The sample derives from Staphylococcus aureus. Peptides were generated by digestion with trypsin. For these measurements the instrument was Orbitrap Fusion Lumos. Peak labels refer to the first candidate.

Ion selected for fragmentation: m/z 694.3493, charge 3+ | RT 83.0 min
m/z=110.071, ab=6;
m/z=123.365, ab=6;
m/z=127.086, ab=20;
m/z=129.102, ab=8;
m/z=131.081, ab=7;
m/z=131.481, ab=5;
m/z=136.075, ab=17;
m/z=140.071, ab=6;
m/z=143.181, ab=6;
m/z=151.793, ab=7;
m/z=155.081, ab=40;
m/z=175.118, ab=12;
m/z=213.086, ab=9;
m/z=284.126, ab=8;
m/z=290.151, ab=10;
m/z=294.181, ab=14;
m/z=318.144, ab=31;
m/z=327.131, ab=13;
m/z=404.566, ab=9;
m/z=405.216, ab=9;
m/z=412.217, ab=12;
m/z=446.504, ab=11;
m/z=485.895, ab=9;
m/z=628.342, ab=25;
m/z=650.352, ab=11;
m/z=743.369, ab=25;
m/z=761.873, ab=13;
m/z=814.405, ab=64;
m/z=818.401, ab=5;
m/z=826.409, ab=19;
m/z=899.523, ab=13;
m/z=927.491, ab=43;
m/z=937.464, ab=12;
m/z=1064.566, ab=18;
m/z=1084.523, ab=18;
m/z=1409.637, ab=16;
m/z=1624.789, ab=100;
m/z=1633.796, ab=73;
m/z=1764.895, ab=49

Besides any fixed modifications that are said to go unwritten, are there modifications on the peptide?
No, there is none to report.

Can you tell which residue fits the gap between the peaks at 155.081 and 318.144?
The observed gap, 163.063, agrees with the residue mass of tyrosine (Y), 163.063.

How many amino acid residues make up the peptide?
A total of 18 residues.

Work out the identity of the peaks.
{"110.071": "imm H", "127.086": "a2", "136.075": "imm Y", "155.081": "b2", "175.118": "y1", "290.151": "a3", "318.144": "b3", "405.216": "internal YLQ", "628.342": "y5", "743.369": "y6", "761.873": "y13++", "814.405": "y7", "927.491": "y8", "1633.796": "y14-NH3"}

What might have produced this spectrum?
{"GPYLQLDTEHLADLNPER": 0.99}

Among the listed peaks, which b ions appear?
b2 and b3.

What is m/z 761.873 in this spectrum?
The signal at m/z 761.873 corresponds to y13++, namely the last 13 residues (LDTEHLADLNPER), charge 2+.

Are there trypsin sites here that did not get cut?
None.

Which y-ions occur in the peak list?
y1, y5, y6, y7, y8 and y13.